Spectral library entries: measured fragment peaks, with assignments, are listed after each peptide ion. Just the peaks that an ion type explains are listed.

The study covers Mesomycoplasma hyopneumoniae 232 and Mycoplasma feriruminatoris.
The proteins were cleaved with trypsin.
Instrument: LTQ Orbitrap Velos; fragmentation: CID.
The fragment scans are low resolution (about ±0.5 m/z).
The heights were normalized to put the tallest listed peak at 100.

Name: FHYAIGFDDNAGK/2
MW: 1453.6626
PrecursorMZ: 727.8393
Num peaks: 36
268.05 10 b2-NH3
285.09 44 b2
389.20 6 y4
430.20 5 b3-H2O
448.18 41 b3
449.20 8 b3 isotope
504.27 11 y5
505.32 2 y5 isotope
519.20 24 b4
520.19 5 b4 isotope
604.29 11 a5
619.31 8 y6
620.40 4 y6 isotope
632.31 44 b5
633.32 11 b5 isotope
654.42 30 y12++
689.33 8 b6
690.33 3 b6 isotope
766.32 11 y7
767.41 4 y7 isotope
805.44 2 y8-H2O
823.36 100 y8
824.35 29 y8 isotope
836.46 5 b7
837.48 3 b7 isotope
936.43 38 y9
937.42 19 y9 isotope
951.49 3 b8
1007.47 54 y10
1008.49 20 y10 isotope
1066.49 4 b9
1170.55 82 y11
1171.55 43 y11 isotope
1251.47 4 b11
1252.59 2 b11 isotope
1308.58 2 b12
Assignment confidence: 99%

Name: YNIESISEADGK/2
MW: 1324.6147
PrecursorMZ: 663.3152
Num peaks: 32
204.15 2 y2
250.10 2 a2
261.06 9 b2-NH3
278.05 52 b2
319.12 6 y3
363.31 2 a3
374.25 3 b3-NH3
390.20 7 y4
391.19 11 b3
392.06 2 b3 isotope
503.31 8 b4-NH3
504.25 2 b4-NH3 isotope
519.24 16 y5
520.26 14 b4
524.75 6 y10++
588.31 3 y6-H2O
590.31 6 b5-NH3
606.27 76 y6
607.24 26 b5
702.39 9 b6-H2O
719.37 29 y7
788.38 7 y8-H2O
806.39 100 y8
807.50 27 y8 isotope
917.46 9 y9-H2O
935.43 85 y9
936.44 30 b8
1007.57 2 b9
1030.55 2 y10-H2O
1031.58 3 y10-NH3
1048.49 62 y10
1049.50 24 y10 isotope
Assignment confidence: 99%

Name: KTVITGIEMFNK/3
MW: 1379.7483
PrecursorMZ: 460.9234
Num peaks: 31
243.11 6 y2-H2O
261.11 10 y2
270.14 9 y4++
291.80 9 b6-H2O++
329.26 6 b3
357.24 31 b7++
391.26 25 y6++ or y3-NH3
408.16 61 y3
409.28 6 y3 isotope
419.79 13 y7++
421.73 22 b8++
424.23 8 b4-H2O
487.63 10 b9++
522.22 9 y4-NH3
526.94 4 y9++
539.28 77 y4
540.34 15 y4 isotope
543.28 20 b5
600.39 100 b6
601.33 18 b6 isotope
617.77 10 b11++ or y11-H2O++
650.33 8 y5-H2O
651.32 10 y5-NH3
668.33 98 y5
669.32 23 y5 isotope
713.46 50 b7
714.54 12 b7 isotope
781.47 5 y6
838.44 8 y7
842.53 20 b8
843.55 5 b8 isotope
Assignment confidence: 99%